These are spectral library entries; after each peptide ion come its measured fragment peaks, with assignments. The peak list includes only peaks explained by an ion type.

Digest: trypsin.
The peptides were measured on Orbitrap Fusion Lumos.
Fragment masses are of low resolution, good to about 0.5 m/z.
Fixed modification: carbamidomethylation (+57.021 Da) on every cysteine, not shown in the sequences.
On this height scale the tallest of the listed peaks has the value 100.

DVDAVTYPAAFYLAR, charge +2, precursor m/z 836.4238
(1172.7, 100) y10
(908.5, 83) y8
(1071.6, 47) y9
(401.2, 23) b4
(330.1, 21) b3
(1271.7, 20) y11
(601.4, 5) b6
(215.2, 5) b2
(500.2, 5) b5
(522.5, 5) y4
(1342.9, 4) y12
(583.4, 4) b6-H2O
(891.6, 4) y8-NH3
(1457.8, 4) y13
(455.0, 4) y8^2+
(187.3, 4) a2
(1155.7, 3) y10-NH3
(472.3, 2) a5
(359.3, 2) y3
Chance of being right: 99%

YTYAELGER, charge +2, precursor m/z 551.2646
(837.5, 100) y7
(674.4, 47) y6
(819.4, 35) y7-H2O
(938.5, 29) y8
(410.3, 26) y7-H2O^2+ or b3-H2O
(603.3, 25) y5
(237.2, 19) a2
(474.3, 14) y4
(838.3, 11) y7 iso1
(265.2, 11) b2
(542.6, 9) precursor-H2O^2+
(361.2, 8) y3
(428.3, 6) b3
(247.3, 4) b2-H2O
(499.4, 3) b4
Chance of being right: 99%

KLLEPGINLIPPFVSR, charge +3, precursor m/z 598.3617
(702.4, 100) y6
(978.6, 42) b9
(865.5, 38) b8
(351.7, 28) y6^2+
(1091.8, 12) b10
(605.4, 11) y5
(490.0, 8) b9^2+
(751.5, 7) b7
(815.5, 6) y7
(484.3, 6) b4
(433.3, 5) b8^2+
(685.4, 5) y6-NH3
(638.4, 4) b6
(848.5, 4) b8-NH3
(303.4, 4) y5^2+
(508.4, 3) y4
(467.4, 3) b4-NH3
(581.4, 2) b5
(752.6, 2) b7 iso1
(563.3, 2) b5-H2O
(606.5, 1) y5 iso1
Chance of being right: 99%

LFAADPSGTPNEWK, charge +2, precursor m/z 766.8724
(1015.5, 100) y9
(673.4, 24) y5
(1272.6, 22) y12
(1130.6, 21) y10
(261.2, 19) b2
(233.2, 16) a2
(1201.5, 16) y11
(332.2, 13) b3
(508.4, 12) y9^2+
(997.5, 10) y9-H2O
(918.5, 10) y8
(831.4, 8) y7
(757.4, 5) y6-NH3
(518.4, 5) b5
(774.4, 4) y6
(1112.6, 3) y10-H2O
(900.5, 3) y8-H2O
(656.4, 3) y5-NH3
(1254.6, 3) y12-H2O
(860.5, 2) b9
(813.4, 2) y7-H2O
(490.3, 2) a5
(403.2, 2) b4
Chance of being right: 99%